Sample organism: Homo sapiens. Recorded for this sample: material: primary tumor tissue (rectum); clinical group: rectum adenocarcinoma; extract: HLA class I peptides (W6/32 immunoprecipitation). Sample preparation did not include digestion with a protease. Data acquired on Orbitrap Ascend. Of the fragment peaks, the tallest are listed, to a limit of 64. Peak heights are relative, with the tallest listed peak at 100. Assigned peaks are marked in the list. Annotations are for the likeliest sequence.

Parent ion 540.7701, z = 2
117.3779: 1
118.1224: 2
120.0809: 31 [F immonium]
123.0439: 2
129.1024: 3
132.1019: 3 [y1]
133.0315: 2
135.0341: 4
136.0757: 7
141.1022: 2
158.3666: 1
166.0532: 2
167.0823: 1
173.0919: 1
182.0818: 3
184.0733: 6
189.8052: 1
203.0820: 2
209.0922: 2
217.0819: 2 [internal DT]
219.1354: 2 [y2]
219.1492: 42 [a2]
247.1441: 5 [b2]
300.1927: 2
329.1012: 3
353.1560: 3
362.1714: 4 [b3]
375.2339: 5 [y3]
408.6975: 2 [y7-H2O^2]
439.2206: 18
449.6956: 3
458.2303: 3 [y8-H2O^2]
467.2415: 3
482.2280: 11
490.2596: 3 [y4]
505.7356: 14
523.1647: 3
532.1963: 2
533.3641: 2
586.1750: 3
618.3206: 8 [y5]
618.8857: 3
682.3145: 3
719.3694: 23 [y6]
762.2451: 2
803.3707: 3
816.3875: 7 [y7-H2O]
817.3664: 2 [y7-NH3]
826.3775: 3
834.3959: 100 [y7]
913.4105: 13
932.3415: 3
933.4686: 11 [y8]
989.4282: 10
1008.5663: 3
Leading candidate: FVDTQDRSL
Reliability: firm
Next best: none in contention
PTMs: none | Elemental formula: C46H73N13O17 | Theoretical neutral mass: 1079.5247 Da | Share of listed intensity explained: 62% | Bond coverage: 8 of 8 | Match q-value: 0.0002 | Protein's organism: Homo sapiens | Measured neutral mass: 1079.526 Da